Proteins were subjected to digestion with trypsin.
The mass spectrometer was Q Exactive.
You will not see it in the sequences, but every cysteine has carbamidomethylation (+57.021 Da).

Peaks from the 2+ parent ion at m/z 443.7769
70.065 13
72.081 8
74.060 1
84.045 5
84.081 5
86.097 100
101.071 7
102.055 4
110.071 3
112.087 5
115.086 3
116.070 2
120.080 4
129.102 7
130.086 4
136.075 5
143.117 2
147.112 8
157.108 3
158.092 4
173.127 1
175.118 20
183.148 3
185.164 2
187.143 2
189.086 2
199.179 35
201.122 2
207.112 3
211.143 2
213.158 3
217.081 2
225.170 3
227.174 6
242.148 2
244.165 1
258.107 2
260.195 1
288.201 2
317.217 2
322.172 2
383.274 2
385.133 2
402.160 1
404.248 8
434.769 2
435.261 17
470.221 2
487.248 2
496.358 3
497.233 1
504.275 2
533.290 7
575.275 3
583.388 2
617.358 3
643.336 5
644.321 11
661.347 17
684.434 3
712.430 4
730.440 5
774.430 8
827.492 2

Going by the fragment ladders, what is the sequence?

The uncharged mass of the precursor at m/z 443.7769 (2+) is 885.539 Da.

Take water plus a proton (19.018) as the start and read the y series from the C-terminus:
y1 175.118: +156.100 = R
y ion 504.275: +329.157 = an unassigned stretch
y ion 617.358: +113.083 = L/I
y ion 730.440: +113.082 = L/I
Difference between MH+ and the last y ion: 156.11 = R

b ladder from the N-terminus, baseline proton = 1.007:
b ion 383.274: +382.267 = an unassigned stretch
b ion 496.358: +113.084 = L/I
b ion 583.388: +87.030 = S
b ion 712.430: +129.042 = E
Going from the last b ion to the whole peptide (MH+ minus water): 156.11 = R

Answer: the peptide is RLILSER, with calculated mass 885.540 Da. The ladders do not distinguish L from I.

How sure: 0.98
Annotation: 84.045 is imm(E-H2O), 86.097 is imm(L/I), 102.055 is imm(E), 112.087 is imm(R-NH3), 157.108 is y1-H2O, 158.092 is y1-NH3, 173.127 is internal-LS-CO, 175.118 is y1, 189.086 is internal-SE-CO, 199.179 is internal-LI-CO, 201.122 is internal-LS, 217.081 is internal-SE, 227.174 is internal-LI, 383.274 is b3, 434.769 is precursor-H2O²⁺, 435.261 is precursor-NH3²⁺, 487.248 is y4-NH3, 496.358 is b4, 504.275 is y4, 583.388 is b5, 617.358 is y5, 684.434 is a6, 712.430 is b6, 730.440 is y6